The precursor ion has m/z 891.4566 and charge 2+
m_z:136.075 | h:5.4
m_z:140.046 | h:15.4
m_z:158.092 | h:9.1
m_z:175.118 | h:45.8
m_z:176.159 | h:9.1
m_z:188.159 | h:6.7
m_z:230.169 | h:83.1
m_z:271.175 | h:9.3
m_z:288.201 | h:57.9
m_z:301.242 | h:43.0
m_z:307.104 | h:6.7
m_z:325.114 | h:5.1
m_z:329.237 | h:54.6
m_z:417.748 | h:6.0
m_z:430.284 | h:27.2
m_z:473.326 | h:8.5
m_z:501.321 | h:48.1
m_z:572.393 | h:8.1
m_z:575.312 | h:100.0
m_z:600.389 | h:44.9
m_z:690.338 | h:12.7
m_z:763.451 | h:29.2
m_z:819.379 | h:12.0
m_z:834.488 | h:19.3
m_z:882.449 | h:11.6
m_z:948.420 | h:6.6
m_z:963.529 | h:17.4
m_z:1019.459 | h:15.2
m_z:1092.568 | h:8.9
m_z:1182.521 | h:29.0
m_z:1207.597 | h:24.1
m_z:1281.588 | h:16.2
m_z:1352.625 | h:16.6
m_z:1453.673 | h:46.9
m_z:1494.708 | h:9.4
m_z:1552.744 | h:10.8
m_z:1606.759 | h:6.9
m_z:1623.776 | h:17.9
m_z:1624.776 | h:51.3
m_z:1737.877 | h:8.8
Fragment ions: 575.312 y5+, 230.169 tag ion, 288.201 y2+, 329.237 b1+, 501.321 b3+, 1453.673 y13+, 175.118 y1+, 600.389 b4+, 301.242 a1+, 763.451 b5+, 1182.521 y10+, 430.284 b2+, 1207.597 b9+, 834.488 b6+, 963.529 b7+, 1352.625 y12+, 1281.588 y11+, 1019.459 y9+, 690.338 y6+, 819.379 y7+, 882.449 parent-H2O++, 1494.708 b12+, 271.175 y2-NH3+, 158.092 y1-NH3+, 1092.568 b8+, 473.326 a3+, 572.393 a4+, 948.420 y8+, 136.075 immonium Y
Rank 1: (+229.16)-VTAVYAEEDGTEIR (prob. 99%)
Mods: a TMT 6/10/11-plex tag on the N-terminus; Error: -3.3 ppm; Bonds covered: 11 of 13; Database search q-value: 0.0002; Protein match: Structural maintenance of chromosomes protein (NEMVEDRAFT_v1g237840, A7RFF3); Position in protein: 80-93; Neutral mass: 1780.899 Da; Residues the ladder does not order: G10-E12

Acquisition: Source organism: Nematostella vectensis. Sample details: material: decellularized mesoglea (extracellular matrix). Enzyme used for proteolysis: trypsin. Measurements were performed with Q Exactive as the instrument.